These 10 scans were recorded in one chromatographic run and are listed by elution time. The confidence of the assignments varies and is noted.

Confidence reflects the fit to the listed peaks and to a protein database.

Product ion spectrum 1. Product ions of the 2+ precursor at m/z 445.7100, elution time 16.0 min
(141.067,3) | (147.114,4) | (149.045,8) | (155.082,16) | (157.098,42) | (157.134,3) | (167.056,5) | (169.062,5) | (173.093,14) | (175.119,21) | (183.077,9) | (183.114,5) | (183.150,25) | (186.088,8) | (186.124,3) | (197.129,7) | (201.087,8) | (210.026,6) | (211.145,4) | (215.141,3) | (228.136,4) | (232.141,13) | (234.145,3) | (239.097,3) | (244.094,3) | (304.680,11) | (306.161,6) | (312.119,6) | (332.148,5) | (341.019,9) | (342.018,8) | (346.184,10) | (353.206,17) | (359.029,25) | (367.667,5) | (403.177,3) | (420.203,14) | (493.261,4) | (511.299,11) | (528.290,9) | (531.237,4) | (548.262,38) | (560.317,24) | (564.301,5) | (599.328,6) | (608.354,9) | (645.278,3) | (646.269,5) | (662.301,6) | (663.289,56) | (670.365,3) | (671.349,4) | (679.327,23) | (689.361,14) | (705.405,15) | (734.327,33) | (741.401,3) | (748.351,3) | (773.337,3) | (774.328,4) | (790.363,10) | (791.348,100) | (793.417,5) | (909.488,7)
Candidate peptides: {"VGAN[Deamidated]QNMR": 0.99}
Fragment annotation: b2 (157.098) | y1 (175.119) | b3 (228.136) | int(N[Deamidated]Q) (244.094) | y2 (306.161) | y5 2+ (332.148) | y6 2+ (367.667) | y3-NH3 (403.177) | y3 (420.203) | y4-NH3 (531.237) | y4 (548.262) | y5-NH3 (646.269) | y5 (663.289) | y6 (734.327) | y7-NH3 (774.328) | y7 (791.348)

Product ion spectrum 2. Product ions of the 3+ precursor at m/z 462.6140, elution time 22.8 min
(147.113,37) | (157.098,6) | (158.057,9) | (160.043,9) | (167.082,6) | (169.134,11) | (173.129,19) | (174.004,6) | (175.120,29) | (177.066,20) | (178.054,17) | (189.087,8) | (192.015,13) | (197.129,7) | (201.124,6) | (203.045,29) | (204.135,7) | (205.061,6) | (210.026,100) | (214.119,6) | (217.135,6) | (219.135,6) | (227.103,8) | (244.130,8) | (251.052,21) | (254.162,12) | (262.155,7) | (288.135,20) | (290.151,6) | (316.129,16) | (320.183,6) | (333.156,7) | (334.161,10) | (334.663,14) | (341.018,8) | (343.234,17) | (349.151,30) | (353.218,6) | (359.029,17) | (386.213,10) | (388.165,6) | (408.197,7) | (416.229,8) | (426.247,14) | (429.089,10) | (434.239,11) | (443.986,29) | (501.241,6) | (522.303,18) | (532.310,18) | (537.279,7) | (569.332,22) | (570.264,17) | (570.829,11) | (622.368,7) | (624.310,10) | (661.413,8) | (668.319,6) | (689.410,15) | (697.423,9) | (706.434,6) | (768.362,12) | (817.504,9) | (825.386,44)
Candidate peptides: {"RPE[Dehydrated]PVKKPEPVK": 0.80}
Fragment annotation: y1 (147.113) | b2 (254.162) | y3 (343.234) | b9 2+ (522.303) | y5 (569.332) | b10 2+ (570.829) | a6 (661.413) | b6 (689.410) | y6 (697.423) | b7 (817.504)

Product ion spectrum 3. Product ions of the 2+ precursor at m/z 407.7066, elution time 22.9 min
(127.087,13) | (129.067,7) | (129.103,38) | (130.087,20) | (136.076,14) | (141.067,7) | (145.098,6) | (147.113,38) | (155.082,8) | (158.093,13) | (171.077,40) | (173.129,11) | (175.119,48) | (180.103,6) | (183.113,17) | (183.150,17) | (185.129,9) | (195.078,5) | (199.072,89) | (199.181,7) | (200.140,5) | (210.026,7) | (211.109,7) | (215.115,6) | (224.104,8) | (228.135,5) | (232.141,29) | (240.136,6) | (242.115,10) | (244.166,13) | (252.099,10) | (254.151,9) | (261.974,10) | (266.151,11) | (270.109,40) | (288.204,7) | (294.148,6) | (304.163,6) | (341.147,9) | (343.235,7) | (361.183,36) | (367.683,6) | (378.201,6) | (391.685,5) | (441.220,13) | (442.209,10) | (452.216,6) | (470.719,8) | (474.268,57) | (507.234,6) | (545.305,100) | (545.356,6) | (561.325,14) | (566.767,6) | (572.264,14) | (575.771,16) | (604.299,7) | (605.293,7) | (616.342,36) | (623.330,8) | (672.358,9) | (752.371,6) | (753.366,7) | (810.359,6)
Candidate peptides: {"[Delta:H(2)C(2)]-DGAALEGR": 0.90}
Fragment annotation: int(GA) (129.067) | y1-NH3 (158.093) | a2 (171.077) | y1 (175.119) | int(AL) (185.129) | b2 (199.072) | y2-NH3 (215.115) | y2 (232.141) | a3 (242.115) | b3-H2O (252.099) | b3 (270.109) | b4 (341.147) | y3 (361.183) | y4 (474.268) | y5 (545.305) | y6 (616.342)

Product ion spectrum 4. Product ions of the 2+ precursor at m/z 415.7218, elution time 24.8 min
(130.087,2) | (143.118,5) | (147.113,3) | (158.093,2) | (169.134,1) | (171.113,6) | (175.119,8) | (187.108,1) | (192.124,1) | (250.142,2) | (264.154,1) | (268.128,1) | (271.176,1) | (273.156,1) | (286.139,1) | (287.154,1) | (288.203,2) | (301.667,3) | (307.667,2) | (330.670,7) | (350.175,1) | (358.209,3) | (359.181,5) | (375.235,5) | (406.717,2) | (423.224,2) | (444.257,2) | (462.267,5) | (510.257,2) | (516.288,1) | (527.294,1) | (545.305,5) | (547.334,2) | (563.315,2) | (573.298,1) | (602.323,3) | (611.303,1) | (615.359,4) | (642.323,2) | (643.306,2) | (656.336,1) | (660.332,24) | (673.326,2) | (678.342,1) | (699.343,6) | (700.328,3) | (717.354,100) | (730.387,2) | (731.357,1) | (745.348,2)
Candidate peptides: {"LGDT[Dehydrated]SSLR": 0.80, "LGDTS[Dehydrated]SLR": 0.05, "LGD[Dehydrated]TSSLR": 0.05}
Fragment annotation, taking the likeliest candidate: a2 (143.118) | y1-NH3 (158.093) | b2 (171.113) | y1 (175.119) | y5-H2O 2+ (264.154) | b3-H2O (268.128) | y2-NH3 (271.176) | y5 2+ (273.156) | b3 (286.139) | y2 (288.203) | y6 2+ (330.670) | y7-H2O 2+ (350.175) | y3-NH3 (358.209) | y7 2+ (359.181) | y3 (375.235) | parent-H2O 2+ (406.717) | y4-H2O (444.257) | y4 (462.267) | y5-H2O (527.294) | y5 (545.305) | y6-H2O (642.323) | y6-NH3 (643.306) | y6 (660.332) | y7-H2O (699.343) | y7-NH3 (700.328) | y7 (717.354)

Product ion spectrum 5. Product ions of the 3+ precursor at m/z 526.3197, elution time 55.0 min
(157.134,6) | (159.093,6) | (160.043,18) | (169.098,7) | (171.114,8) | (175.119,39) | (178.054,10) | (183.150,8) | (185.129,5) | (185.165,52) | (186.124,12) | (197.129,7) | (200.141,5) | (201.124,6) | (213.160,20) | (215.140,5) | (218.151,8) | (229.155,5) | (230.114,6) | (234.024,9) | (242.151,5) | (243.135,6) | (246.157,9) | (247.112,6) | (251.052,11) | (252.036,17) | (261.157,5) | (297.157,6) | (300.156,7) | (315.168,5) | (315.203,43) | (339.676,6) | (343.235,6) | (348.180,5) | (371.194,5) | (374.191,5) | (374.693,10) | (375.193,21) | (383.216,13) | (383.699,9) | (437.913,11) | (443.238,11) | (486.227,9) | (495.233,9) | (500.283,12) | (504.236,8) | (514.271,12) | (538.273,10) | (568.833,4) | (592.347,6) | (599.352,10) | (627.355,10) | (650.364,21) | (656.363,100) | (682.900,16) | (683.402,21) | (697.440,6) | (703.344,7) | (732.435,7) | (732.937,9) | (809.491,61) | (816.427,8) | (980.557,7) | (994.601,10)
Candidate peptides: {"IVAGLEGKPLVD[Dehydrated]GKAK": 0.40}
Fragment annotation: a2 (185.165) | y2-H2O (200.141) | y2-NH3 (201.124) | b2 (213.160) | y2 (218.151) | int(AGL) (242.151) | int(EGK-H2O) (297.157) | int(GLE) (300.156) | int(EGK) (315.168) | int(AGLE) (371.194) | y5 (500.283) | int(PLVD[Dehydrated]GK) (592.347) | y6 (599.352) | y14 2+ (682.900) | y14 2+ 13C (683.402) | y15 2+ (732.435) | y15 2+ 13C (732.937) | y8 (809.491) | y10 (994.601)

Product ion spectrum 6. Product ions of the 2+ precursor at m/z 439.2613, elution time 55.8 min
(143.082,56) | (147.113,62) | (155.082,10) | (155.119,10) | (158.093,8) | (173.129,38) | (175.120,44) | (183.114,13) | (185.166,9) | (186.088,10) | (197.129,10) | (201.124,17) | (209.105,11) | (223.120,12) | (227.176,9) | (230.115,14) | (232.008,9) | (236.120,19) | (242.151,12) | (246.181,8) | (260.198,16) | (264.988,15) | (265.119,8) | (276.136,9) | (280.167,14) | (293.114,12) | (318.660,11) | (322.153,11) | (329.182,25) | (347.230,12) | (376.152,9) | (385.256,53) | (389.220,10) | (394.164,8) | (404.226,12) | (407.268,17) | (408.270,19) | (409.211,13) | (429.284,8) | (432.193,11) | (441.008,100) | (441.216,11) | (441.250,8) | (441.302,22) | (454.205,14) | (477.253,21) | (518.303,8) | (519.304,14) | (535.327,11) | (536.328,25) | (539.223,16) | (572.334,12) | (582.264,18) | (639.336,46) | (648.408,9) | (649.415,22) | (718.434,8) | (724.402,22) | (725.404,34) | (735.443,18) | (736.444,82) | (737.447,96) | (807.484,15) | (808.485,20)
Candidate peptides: {"AASLQFIK": 0.99}
Fragment annotation: b2 (143.082) | y1 (147.113) | b3 (230.115) | y2 (260.198) | y3 (407.268) | y4-NH3 (518.303) | y4 (535.327) | y5 (648.408) | y6 (735.443)

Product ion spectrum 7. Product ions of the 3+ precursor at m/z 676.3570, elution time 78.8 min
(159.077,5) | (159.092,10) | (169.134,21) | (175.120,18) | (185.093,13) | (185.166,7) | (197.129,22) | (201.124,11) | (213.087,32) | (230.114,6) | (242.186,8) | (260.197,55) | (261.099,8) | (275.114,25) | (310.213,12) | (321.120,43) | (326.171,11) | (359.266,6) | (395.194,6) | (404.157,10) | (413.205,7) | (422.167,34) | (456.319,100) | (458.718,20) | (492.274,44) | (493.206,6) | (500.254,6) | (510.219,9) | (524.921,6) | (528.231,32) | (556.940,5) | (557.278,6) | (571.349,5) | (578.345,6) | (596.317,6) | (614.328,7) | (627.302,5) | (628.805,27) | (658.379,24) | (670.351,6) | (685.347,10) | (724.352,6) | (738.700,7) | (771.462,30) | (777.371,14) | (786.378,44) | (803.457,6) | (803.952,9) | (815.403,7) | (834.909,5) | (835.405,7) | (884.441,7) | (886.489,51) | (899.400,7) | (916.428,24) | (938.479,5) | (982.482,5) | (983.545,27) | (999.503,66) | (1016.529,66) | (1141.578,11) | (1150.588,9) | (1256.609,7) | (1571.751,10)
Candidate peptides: no peptide assigned

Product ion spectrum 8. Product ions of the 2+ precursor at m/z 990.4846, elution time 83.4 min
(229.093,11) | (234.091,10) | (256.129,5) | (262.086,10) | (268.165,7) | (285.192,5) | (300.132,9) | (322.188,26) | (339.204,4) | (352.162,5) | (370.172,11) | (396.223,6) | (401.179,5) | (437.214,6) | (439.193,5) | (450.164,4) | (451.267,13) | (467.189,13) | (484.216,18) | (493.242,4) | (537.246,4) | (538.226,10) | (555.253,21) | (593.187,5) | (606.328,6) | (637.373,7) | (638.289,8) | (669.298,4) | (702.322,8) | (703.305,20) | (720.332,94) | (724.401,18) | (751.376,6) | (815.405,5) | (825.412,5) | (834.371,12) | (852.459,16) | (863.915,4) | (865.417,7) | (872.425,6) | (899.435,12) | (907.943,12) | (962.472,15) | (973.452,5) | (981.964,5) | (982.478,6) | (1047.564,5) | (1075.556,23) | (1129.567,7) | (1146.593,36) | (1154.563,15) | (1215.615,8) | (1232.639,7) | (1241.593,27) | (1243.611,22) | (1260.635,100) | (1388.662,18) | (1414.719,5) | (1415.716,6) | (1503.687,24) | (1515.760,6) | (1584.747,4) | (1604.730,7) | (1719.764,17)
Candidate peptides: {"GPLQNLSDHLANPGTNNAF": 0.99}
Fragment annotation: int(NN) (229.093) | int(PGT) (256.129) | b3 (268.165) | int(NNA) (300.132) | int(HLA) (322.188) | int(PLQ) (339.204) | int(NPGT) (370.172) | b4 (396.223) | int(TNNA) (401.179) | int(DHLA) (437.214) | int(PGTNN) (484.216) | b5-NH3 (493.242) | int(PGTNNA) (555.253) | b6-NH3 (606.328) | y7-H2O (702.322) | y7-NH3 (703.305) | y7 (720.332) | b16 2+ (815.405) | b8 (825.412) | y8 (834.371) | b17-NH3 2+ (863.915) | b17 2+ (872.425) | b18-NH3 2+ (899.435) | b18 2+ (907.943) | b9 (962.472) | parent-NH3 2+ (981.964) | a10 (1047.564) | b10 (1075.556) | b11-NH3 (1129.567) | b11 (1146.593) | a12 (1232.639) | b12-NH3 (1243.611) | b12 (1260.635) | b14 (1414.719) | b14 13C (1415.716) | b15 (1515.760) | y15 (1584.747)

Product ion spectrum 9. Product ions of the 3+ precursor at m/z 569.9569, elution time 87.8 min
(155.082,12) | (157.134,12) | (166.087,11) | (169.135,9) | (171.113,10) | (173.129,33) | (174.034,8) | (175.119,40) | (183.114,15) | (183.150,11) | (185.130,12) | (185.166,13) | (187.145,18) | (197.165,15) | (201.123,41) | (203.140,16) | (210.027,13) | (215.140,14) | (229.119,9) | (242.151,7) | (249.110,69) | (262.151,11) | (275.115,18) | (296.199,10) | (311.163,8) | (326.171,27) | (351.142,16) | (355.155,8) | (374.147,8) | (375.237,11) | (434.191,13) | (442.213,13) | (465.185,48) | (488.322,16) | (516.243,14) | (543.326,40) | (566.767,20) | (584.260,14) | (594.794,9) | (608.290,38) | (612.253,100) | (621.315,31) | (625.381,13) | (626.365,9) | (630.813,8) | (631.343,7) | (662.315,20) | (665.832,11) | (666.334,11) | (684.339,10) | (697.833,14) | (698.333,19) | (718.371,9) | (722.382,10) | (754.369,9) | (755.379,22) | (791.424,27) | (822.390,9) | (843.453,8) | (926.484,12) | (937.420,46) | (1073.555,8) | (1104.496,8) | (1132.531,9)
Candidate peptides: {"VTLAADFM[Oxidation]W[Dioxidation]HLLSR": 0.90}
Fragment annotation: a2 (173.129) | y1 (175.119) | b2-H2O (183.114) | b2 (201.123) | y2 (262.151) | b3-H2O (296.199) | y3 (375.237) | y4 (488.322) | y5 (625.381) | y10 2+ (662.315) | y11-CH4SO 2+ (665.832) | y11-CH4SO 2+ 13C (666.334) | y11 2+ (697.833) | y11 2+ 13C (698.333) | b7 (718.371) | y12 2+ (754.369) | y6 (843.453) | y7-CH4SO (926.484) | y8-CH4SO (1073.555)

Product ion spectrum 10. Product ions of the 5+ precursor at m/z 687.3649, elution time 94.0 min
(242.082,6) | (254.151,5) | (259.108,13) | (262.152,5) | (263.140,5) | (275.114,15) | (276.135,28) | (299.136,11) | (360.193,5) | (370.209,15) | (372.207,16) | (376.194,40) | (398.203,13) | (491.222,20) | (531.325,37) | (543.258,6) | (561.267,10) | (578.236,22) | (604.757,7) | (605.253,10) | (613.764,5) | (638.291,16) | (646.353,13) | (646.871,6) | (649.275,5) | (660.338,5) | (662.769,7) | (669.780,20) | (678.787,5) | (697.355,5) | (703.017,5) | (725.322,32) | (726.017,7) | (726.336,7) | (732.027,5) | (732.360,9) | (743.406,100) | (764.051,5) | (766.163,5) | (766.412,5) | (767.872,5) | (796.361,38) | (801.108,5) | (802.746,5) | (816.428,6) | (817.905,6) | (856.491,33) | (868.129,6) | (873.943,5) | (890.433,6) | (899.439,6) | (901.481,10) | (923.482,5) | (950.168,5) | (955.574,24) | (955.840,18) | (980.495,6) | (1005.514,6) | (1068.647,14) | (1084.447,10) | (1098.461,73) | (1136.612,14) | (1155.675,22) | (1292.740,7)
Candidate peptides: {"AVSGGPVYVSDKPGEHDFALLHSLVLPDGSVLR at M+1": 0.90}
Fragment annotation: int(GPV) (254.151) | int(SGGP) (299.136) | int(PVY) (360.193) | y7 2+ (372.207) | int(DKPG) (398.203) | y5 (531.325) | y6 (646.353) | y12 2+ (646.871) | y7 (743.406) | y8 (856.491) | y24 3+ (868.129) | y10 (1068.647) | y21 2+ (1136.612) | y11 (1155.675) | y12 (1292.740)

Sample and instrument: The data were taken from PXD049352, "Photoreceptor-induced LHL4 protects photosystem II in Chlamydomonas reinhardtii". The sample was taken from Chlamydomonas reinhardtii. Mildly lysed cells crosslinked with DMTMM, thylakoids purified and separated by BN-PAGE; LHL4 bands excised, re-crosslinked, in-gel digested; 180 min LC gradient, Orbitrap Exploris 480, stepped HCD, charge 3-8. Enzyme: trypsin. Data were collected on Orbitrap Exploris 480.